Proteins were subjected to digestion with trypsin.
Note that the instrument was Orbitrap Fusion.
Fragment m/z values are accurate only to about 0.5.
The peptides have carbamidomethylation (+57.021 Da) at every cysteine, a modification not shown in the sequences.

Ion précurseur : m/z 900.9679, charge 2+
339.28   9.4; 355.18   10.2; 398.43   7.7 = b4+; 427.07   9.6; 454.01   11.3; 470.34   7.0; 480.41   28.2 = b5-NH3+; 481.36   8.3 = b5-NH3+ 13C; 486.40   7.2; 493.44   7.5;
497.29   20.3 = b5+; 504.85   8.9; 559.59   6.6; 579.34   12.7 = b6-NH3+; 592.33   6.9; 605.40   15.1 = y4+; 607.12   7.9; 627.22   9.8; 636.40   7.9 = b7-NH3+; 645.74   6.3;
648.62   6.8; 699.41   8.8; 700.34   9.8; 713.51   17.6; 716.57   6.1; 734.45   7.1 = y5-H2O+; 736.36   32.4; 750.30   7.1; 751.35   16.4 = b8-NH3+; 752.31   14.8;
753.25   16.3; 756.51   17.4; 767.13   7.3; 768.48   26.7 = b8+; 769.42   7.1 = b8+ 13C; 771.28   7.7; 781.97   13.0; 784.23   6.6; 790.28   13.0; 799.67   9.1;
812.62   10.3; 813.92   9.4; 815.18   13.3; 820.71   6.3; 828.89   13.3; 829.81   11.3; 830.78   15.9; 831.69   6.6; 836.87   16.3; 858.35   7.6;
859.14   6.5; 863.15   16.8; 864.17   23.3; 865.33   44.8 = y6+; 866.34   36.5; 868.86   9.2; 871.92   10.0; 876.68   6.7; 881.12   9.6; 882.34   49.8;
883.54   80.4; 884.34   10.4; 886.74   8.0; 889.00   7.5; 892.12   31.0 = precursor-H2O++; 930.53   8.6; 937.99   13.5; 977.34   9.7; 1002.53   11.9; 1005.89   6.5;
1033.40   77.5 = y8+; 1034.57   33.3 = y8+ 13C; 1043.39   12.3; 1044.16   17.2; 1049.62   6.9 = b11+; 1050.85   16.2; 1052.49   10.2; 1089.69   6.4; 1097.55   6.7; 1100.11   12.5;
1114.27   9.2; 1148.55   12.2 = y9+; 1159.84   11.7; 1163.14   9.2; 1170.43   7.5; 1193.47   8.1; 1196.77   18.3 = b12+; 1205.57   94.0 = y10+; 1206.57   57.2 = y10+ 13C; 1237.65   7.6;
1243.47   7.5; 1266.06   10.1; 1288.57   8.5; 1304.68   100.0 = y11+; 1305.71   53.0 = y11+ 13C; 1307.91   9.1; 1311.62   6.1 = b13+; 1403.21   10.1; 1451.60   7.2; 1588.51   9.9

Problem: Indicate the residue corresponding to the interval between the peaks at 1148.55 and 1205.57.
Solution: Measured gap 57.02 versus residue mass 57.02: a match to glycine (G).

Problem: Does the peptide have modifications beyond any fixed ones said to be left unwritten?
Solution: No modification to report.

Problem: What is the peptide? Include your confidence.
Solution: IVANVVGDPALFDEWR
Conf.: very strong, 99%
Competing matches: none

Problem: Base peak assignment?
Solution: The peak at m/z 1304.68 is assigned to y11+, which represents the last 11 residues (VGDPALFDEWR), charge 1+.

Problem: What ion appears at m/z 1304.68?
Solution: Peak at m/z 1304.68, assigned y11+: the last 11 residues (VGDPALFDEWR), charge 1+.

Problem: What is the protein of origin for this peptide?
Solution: Aspartate aminotransferase (KP509_20G012700, A0A8T2SEZ2), residues 352 to 367.